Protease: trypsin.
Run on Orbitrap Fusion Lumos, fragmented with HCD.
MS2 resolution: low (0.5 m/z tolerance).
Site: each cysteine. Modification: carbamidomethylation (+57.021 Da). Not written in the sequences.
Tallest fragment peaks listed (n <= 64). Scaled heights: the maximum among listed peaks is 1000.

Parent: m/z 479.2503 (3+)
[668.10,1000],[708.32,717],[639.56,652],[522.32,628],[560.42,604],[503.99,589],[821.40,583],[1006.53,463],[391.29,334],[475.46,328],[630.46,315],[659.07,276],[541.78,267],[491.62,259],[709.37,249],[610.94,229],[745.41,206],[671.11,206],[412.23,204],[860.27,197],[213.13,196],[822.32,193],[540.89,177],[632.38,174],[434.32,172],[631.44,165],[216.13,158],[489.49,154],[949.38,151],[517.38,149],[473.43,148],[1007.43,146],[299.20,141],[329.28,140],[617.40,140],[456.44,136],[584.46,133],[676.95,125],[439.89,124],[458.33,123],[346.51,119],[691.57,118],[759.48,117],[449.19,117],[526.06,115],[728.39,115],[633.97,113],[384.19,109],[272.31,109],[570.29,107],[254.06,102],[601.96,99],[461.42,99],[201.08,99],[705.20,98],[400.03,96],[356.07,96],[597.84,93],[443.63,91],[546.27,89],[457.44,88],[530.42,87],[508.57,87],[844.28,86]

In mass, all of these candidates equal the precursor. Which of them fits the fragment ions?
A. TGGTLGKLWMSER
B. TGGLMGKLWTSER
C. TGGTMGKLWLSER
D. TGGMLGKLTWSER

Answer: A
Matched b and y ions: 16 for A, 8 for B, 8 for C and 7 for D.

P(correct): 99%
Explained peaks: 391.29 (y(3)+), 522.32 (y(4)+), 708.32 (y(5)+), 821.40 (y(6)+), 475.46 (y(7)++), 1006.53 (y(8)+), 503.99 (y(8)++), 560.42 (y(9)++), 610.94 (y(10)++), 639.56 (y(11)++), 668.10 (y(12)++), 216.13 (b(3)+), 728.39 (b(8)+), 630.46 (y(11)-H2O++), 412.23 (b(5)-H2O+), 299.20 (b(7)-H2O++ or b(4)-H2O+), 473.43 (prec-H2O+++), 709.37 (y(5)+ iso1), 822.32 (y(6)+ iso1), 1007.43 (y(8)+ iso1)